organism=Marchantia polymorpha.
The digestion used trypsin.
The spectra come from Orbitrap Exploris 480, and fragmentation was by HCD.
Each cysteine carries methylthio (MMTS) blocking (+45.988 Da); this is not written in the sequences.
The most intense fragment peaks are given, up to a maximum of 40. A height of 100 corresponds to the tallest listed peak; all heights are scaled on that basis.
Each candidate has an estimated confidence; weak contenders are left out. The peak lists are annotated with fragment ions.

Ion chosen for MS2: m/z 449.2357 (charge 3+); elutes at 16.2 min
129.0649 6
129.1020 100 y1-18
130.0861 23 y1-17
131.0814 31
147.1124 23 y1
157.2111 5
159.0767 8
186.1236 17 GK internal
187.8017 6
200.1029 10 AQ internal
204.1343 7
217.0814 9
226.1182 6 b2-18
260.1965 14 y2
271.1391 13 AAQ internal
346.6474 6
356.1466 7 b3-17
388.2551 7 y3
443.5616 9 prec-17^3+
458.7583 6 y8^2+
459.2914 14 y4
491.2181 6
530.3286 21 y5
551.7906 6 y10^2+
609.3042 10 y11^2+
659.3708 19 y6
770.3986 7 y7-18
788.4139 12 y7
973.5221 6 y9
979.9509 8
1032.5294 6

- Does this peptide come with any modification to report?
  None to report.

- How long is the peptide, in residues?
  12 residues long.

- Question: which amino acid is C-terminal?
  Lysine, K.

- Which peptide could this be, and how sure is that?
  KDEGKEEAAQLK, firm

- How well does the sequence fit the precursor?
  From the calculated m/z, 449.2368, an error of -2.4 ppm follows.

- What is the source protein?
  HTH TFE/IIEalpha-type domain-containing protein (AXG93_3891s1170, A0A176WMA8), residues 314 to 325.

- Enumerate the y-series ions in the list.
  y1, y2, y3, y4, y5, y6, y7, y8, y9, y10 and y11.